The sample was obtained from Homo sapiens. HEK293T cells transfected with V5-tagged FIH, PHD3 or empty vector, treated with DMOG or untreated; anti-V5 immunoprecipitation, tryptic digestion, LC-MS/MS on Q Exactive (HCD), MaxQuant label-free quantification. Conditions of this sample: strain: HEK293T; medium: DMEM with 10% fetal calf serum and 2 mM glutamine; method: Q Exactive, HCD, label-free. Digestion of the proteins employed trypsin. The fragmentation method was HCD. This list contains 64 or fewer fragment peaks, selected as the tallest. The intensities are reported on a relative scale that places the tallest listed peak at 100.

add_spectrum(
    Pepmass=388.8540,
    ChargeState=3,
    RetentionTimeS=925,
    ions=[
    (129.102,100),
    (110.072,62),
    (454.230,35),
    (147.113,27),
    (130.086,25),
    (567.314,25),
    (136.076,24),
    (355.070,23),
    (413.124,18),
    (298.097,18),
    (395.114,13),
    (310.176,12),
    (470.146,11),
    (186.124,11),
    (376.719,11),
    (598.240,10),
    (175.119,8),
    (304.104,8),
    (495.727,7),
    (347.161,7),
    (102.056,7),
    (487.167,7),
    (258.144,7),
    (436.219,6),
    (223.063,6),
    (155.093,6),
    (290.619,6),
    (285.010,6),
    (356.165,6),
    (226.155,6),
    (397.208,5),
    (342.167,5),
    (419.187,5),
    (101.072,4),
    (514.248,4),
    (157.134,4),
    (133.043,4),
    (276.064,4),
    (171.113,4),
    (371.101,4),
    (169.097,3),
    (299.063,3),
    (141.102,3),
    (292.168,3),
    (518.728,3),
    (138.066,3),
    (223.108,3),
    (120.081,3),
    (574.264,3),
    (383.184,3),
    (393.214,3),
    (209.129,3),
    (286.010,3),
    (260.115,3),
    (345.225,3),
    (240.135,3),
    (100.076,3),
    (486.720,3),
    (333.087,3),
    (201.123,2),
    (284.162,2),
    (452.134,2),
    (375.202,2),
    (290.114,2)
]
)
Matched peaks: y1-H2O = 129.102, H immonium = 110.072, y4 = 454.230, y1 = 147.113, y1-NH3 = 130.086, y5 = 567.314, Y immonium = 136.076, b3 = 413.124, b2 = 298.097, b3-H2O = 395.114, y2 = 310.176, b4 = 470.146, internal GK = 186.124, y7²⁺ = 376.719, b5 = 598.240, b6-H2O²⁺ = 347.161, internal LGS = 258.144, y4-H2O = 436.219, b5-H2O²⁺ = 290.619, b6²⁺ = 356.165, y3 = 397.208, b8-H2O²⁺ = 419.187, y9²⁺ = 514.248, C(cam) immonium = 133.043, internal C[+57.0215]N[+0.9840] = 276.064, internal LG = 171.113, y2-H2O = 292.168, internal LGS-H2O = 240.135, internal C[+57.0215]N[+0.9840]G = 333.087, y5²⁺ = 284.162, b4-H2O = 452.134
Peptide candidates: {"HC[+57.0215]N[+0.9840]GKLGSYK": 0.99}
Monoisotopic mass: 1163.5393 Da; Mass error: +0.7 ppm; Share of listed intensity explained: 75%; Cleavages seen: 9 of 9; Organism: Homo sapiens; Precursor neutral mass: 1163.540 Da